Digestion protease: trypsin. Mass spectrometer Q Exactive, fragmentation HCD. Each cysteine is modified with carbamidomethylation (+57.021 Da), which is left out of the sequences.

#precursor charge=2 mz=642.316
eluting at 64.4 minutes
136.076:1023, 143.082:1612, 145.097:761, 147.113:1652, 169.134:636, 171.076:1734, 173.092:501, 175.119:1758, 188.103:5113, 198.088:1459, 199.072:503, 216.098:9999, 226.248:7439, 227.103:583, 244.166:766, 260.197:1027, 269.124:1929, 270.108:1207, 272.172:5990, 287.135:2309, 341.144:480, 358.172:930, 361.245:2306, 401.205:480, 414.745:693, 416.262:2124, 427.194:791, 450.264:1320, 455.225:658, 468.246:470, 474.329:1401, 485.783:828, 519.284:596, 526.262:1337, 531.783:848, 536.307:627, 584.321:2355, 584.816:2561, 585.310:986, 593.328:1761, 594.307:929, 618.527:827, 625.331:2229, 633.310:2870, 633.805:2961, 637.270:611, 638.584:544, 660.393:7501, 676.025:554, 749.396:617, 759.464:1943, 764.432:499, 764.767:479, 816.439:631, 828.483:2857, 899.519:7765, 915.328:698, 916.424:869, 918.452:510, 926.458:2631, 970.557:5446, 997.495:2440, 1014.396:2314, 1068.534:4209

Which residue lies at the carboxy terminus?
Lysine, symbol K.

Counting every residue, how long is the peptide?
12 residues in total.

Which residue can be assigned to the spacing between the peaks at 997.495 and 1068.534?
The distance between the peaks is 71.039, which fits the residue mass of alanine (A), 71.037.

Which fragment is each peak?
143.082 int. AA; 145.097 int. TA-CO; 147.113 y1; 173.092 int. TA; 188.103 a2; 198.088 b2-H2O; 199.072 b2-NH3; 216.098 b2; 260.197 y2; 269.124 b3-H2O; 270.108 b3-NH3; 287.135 b3; 341.144 b4-NH3; 358.172 b4; 361.245 y3; 401.205 int. GEIT; 414.745 y8-H3PO4^2; 427.194 b5-H3PO4; 450.264 y9-H3PO4^2; 455.225 y8-NH3^2; 474.329 y4; 485.783 y10-H3PO4^2; 526.262 b6-H3PO4; 536.307 y11-H3PO4^2; 593.328 precursor-H3PO4^2; 633.310 precursor-H2O^2; 633.805 precursor-NH3^2; 660.393 y6; 759.464 y7; 828.483 y8-H3PO4; 899.519 y9-H3PO4; 926.458 y8; 970.557 y10-H3PO4; 997.495 y9; 1068.534 y10

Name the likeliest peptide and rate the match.
NTAAS(ph)VGEITLK
Match probability: 0.99

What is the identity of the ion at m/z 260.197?
m/z 260.197 represents y2, namely the last 2 residues (LK), charge 1+.